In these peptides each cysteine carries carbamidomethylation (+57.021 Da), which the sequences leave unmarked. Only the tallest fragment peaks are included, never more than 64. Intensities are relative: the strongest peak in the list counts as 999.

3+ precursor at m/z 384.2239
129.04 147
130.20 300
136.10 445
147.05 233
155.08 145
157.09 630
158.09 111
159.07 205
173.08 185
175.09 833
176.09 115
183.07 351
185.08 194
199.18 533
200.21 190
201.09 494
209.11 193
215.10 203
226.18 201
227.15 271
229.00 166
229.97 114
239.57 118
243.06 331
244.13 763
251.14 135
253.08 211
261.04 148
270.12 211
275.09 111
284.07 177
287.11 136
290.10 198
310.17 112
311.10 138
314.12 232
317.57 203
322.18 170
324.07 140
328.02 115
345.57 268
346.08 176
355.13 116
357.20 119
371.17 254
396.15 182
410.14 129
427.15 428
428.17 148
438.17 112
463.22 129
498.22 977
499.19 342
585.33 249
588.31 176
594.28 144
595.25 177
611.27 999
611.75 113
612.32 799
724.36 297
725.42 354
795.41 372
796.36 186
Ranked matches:
#1 LLEAILAHDR (0.99)
Calculated monoisotopic mass: 1149.6506 Da | Explained intensity: 38% | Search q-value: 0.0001 | Organism: Trichodesmium erythraeum | Order not fixed by the main ion series: A4-I5
What each peak is: 157.09 [y1-H2O+] | 175.09 [y1+] | 199.18 [a2+] | 209.11 [b2-H2O+] | 227.15 [b2+] | 290.10 [y2+] | 427.15 [y3+] | 428.17 [y3+ iso1] | 463.22 [y8++] | 498.22 [y4+] | 499.19 [y4+ iso1] | 611.27 [y5+] | 724.36 [y6+ or b7+] | 795.41 [y7+] | 796.36 [y7+ iso1]

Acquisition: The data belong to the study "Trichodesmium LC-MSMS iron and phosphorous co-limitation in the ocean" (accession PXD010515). Derived from Trichodesmium erythraeum IMS101. enzyme=trypsin. What were the spectra measured on? Orbitrap Fusion. Expect fragment mass errors of up to 0.5 m/z.